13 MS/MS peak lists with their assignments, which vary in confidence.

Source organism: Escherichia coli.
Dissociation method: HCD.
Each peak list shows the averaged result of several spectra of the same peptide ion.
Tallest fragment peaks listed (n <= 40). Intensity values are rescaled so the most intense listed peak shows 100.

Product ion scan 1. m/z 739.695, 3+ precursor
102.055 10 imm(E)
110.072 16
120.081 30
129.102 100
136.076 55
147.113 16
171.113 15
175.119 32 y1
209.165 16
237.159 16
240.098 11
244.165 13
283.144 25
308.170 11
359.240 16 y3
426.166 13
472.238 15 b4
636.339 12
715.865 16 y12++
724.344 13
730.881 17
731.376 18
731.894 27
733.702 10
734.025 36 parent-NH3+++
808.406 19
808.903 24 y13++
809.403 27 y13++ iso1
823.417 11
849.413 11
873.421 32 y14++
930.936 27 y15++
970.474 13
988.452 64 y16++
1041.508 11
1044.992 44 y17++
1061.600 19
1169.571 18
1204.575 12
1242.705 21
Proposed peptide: KLDDEWC[Carbamidomethyl]QQAEALRDALR
Estimated confidence: 0.90

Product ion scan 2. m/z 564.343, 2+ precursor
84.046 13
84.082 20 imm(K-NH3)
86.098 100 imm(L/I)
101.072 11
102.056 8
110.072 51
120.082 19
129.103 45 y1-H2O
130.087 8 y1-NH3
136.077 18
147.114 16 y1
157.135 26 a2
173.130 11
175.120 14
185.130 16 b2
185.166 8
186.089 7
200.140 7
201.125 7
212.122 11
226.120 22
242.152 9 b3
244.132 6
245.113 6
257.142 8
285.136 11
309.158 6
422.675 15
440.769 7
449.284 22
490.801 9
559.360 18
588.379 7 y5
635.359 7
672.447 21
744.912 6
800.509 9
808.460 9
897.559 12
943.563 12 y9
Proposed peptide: LAGANINITIK
Estimated confidence: 0.90

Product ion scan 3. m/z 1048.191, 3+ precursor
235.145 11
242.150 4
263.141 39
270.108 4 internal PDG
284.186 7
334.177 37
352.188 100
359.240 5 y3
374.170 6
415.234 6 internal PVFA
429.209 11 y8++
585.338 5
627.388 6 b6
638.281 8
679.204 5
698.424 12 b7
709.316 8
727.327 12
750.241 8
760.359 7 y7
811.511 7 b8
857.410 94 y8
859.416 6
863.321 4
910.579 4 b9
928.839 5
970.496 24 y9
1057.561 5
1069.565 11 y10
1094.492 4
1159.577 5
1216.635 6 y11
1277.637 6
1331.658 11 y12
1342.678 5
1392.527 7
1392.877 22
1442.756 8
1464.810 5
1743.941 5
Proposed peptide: LGIPVFAIVDTN[Deamidated]SDPDGVDFVIPGNDDAIR
Estimated confidence: 0.90

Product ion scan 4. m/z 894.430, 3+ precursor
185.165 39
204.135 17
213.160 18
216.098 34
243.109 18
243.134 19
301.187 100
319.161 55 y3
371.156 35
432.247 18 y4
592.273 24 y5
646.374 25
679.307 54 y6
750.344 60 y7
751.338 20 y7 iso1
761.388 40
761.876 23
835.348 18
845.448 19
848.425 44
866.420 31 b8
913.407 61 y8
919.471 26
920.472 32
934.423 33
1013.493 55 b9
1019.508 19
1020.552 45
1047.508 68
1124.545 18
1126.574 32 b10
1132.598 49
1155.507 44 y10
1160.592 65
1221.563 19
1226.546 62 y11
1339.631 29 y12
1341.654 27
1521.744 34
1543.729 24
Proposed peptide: LGKTSYSEFLSQ[Deamidated]LANQYASC[Carbamidomethyl]LKGD
Estimated confidence: 0.60
Alternatives: LGKTSYSEFLSQLAN[Deamidated]QYASC[Carbamidomethyl]LKGD (0.35)

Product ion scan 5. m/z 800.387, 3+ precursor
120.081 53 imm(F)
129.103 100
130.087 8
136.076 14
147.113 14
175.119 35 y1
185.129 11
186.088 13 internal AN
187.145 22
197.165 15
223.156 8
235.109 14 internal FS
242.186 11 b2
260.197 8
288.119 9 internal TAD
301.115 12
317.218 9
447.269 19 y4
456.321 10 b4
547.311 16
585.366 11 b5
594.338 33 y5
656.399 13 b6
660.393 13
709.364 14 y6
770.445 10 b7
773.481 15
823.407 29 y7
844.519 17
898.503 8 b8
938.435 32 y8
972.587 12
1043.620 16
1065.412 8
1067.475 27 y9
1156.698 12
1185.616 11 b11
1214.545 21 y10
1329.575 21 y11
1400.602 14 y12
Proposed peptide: KITIEANQTADFEDNDFSGKR
Estimated confidence: 0.99

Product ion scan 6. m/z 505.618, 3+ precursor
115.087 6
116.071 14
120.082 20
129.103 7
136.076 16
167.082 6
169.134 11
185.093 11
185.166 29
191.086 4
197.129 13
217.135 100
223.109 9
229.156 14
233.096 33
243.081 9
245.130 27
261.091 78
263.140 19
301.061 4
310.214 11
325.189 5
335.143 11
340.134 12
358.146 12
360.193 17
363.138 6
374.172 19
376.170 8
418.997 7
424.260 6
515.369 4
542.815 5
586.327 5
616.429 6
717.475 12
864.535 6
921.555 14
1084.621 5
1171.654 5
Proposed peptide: unidentified

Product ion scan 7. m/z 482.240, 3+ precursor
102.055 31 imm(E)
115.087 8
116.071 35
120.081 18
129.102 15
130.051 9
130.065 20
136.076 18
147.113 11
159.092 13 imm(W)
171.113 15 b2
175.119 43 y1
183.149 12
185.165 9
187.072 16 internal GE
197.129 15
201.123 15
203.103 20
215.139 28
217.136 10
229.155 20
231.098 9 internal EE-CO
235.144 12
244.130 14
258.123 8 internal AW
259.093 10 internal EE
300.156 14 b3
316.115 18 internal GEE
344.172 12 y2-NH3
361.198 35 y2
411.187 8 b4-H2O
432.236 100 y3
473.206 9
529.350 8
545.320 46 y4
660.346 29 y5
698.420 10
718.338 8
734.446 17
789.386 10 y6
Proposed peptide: LGEELNEDIAWR
Estimated confidence: 0.99

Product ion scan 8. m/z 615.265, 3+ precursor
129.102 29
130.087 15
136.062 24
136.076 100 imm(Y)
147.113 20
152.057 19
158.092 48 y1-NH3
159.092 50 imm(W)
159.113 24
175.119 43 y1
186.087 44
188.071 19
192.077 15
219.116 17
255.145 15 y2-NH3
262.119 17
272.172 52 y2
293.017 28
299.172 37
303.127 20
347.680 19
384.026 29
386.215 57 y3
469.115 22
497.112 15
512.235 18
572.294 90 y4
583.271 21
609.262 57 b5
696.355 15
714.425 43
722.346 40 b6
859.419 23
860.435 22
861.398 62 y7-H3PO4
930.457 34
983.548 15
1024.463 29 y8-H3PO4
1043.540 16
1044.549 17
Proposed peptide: LDNHEIYGS[Phospho]YWNPR
Estimated confidence: 0.99

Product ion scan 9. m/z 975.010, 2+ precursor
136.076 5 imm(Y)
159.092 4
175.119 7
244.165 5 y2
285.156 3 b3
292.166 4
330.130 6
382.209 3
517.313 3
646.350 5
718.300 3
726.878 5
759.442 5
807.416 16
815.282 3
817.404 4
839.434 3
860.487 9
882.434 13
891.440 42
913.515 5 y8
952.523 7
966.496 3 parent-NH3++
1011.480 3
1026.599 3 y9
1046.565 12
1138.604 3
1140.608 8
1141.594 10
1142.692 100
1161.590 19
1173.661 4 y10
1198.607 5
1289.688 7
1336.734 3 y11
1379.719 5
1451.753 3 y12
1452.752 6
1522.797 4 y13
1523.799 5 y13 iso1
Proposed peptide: LGNAAADYFIANKIDQPK
Estimated confidence: 0.90

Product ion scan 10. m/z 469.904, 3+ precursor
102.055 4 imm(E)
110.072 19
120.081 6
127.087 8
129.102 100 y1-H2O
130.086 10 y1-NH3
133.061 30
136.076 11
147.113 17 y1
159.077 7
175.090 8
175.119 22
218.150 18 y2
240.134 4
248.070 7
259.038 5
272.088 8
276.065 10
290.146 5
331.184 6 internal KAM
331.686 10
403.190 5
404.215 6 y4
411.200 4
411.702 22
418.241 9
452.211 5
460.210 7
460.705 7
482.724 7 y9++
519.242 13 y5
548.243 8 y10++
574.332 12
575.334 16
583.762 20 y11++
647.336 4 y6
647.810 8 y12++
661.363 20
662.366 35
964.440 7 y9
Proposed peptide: LKAMGEMKN[Deamidated]GEAK
Estimated confidence: 0.99

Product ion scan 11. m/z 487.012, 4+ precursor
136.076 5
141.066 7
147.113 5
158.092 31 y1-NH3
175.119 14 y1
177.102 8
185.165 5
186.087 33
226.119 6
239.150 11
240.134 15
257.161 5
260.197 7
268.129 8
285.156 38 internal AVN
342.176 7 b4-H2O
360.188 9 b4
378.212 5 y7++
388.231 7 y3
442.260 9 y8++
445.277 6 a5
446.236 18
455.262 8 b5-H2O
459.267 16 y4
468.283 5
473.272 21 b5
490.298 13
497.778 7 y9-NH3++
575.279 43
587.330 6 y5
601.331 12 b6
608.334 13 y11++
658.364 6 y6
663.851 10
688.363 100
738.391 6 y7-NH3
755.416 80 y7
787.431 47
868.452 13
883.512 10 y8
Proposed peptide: KGSSLQQ[Deamidated]GFQKPAQAVNR
Estimated confidence: 0.90
Alternatives: KGSSLQQGFQ[Deamidated]KPAQAVNR (0.05)

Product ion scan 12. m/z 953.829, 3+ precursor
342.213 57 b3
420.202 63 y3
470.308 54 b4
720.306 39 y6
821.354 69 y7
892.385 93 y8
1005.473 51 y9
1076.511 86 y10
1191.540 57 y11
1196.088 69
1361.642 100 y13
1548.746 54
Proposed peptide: KNVKPVHQMLHSVGLDALATANDMNR
Estimated confidence: 0.90

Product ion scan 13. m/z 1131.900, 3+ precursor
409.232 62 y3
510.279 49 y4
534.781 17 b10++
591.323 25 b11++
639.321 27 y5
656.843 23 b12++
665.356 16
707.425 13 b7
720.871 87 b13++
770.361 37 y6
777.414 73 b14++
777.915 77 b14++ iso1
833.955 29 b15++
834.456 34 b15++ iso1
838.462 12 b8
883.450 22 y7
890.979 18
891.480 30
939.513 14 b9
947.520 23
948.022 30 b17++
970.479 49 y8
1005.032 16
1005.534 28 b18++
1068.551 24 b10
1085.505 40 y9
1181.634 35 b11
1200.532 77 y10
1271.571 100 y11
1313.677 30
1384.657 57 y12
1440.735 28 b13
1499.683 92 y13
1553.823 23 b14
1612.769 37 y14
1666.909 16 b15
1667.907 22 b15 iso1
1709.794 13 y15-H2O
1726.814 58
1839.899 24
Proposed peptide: KSLIAGHMTEIMQLLN[Deamidated]LDLADDSLMETPHR
Estimated confidence: 0.99